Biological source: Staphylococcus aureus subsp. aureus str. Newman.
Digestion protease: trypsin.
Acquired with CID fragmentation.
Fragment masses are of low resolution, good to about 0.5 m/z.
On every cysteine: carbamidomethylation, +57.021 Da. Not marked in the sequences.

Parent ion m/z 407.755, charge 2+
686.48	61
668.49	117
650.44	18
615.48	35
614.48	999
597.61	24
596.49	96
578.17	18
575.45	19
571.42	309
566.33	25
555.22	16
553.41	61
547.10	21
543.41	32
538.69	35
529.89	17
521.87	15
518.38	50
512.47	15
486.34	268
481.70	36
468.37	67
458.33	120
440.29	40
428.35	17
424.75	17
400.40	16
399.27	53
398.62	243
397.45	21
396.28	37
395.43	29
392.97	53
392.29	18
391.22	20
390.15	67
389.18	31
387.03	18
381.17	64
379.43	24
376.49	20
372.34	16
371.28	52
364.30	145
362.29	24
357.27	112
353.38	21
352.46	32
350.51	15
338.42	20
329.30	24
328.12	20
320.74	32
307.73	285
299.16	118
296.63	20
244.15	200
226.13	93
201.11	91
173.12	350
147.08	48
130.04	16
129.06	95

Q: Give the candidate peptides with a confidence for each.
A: SLKELPK
Confidence: 0.99

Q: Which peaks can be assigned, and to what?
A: 129.06: y1-H2O; 147.08: y1; 173.12: a2; 201.11: b2; 226.13: y2-H2O; 244.15: y2; 307.73: y5++; 329.30: b3; 357.27: y3; 364.30: y6++; 398.62: p-H2O++; 440.29: b4-H2O; 458.33: b4; 468.37: y4-H2O; 486.34: y4; 543.41: a5; 553.41: b5-H2O; 571.42: b5; 596.49: y5-H2O; 597.61: y5-H2O isotope; 614.48: y5; 615.48: y5 isotope; 668.49: b6

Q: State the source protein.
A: Lipoprotein (NWMN_0782, A0A0H3K6X5), residues 122 to 128.

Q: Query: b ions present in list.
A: b2, b3, b4, b5 and b6.

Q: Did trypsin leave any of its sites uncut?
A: 1; cleavage was missed after K3.